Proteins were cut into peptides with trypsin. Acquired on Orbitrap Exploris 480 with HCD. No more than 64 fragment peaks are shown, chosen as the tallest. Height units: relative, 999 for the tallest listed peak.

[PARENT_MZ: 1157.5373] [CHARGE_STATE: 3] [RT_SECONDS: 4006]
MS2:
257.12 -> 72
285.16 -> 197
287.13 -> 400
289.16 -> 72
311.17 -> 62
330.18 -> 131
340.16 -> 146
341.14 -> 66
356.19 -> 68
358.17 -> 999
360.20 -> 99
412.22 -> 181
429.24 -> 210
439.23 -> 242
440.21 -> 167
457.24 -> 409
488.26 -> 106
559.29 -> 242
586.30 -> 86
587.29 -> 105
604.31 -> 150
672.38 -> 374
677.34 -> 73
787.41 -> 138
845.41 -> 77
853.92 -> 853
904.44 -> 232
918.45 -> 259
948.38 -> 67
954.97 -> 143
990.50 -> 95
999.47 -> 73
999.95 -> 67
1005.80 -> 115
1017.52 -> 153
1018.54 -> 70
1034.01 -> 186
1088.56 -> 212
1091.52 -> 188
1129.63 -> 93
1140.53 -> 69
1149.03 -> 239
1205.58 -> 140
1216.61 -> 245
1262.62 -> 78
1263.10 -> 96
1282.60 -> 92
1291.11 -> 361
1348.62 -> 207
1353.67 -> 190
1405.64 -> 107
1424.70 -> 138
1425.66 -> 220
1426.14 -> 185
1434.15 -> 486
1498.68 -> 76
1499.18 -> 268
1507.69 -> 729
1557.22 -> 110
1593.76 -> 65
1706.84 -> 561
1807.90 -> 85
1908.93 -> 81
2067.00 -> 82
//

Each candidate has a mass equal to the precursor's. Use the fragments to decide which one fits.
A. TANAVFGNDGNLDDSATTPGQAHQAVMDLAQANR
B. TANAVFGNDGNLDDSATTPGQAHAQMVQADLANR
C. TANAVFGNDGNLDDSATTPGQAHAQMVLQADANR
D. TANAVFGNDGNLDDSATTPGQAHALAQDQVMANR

Best fit: A

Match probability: 0.99
Marked peaks: b4+ (358.17), y16++ (853.92), y29++ (1507.69), y16+ (1706.84), y28++ (1434.15), b5+ (457.24), b3+ (287.13), y6+ (672.38), y25++ (1291.11), y29-NH3++ (1499.18), y8+ (918.45), y11+ (1216.61), y5+ (559.29), b5-H2O+ (439.23), y22++ (1149.03), y17++ (904.44), y10+ (1088.56), a5+ (429.24), y26++ (1348.62), internal-NAV (285.16), y12+ (1353.67), y21++ (1091.52), y20++ (1034.01), b5-NH3+ (440.21), y9+ (1017.52), b6+ (604.31), b4-H2O+ (340.16), y18++ (954.97), y23++ (1205.58), y7+ (787.41), y13+ (1424.70), a4+ (330.18), y30++ (1557.22), y27++ (1405.64), y4+ (488.26), b6-NH3+ (587.29), y3+ (360.20), y19++ (990.50), y25-NH3++ (1282.60), b6-H2O+ (586.30), y17+ (1807.90), y20+ (2067.00), y18+ (1908.93), y16-NH3++ (845.41), y29-H2O++ (1498.68), y12++ (677.34), internal-ANA (257.12), y2+ (289.16), y22-NH3++ (1140.53), internal-ANAV (356.19), b4-NH3+ (341.14)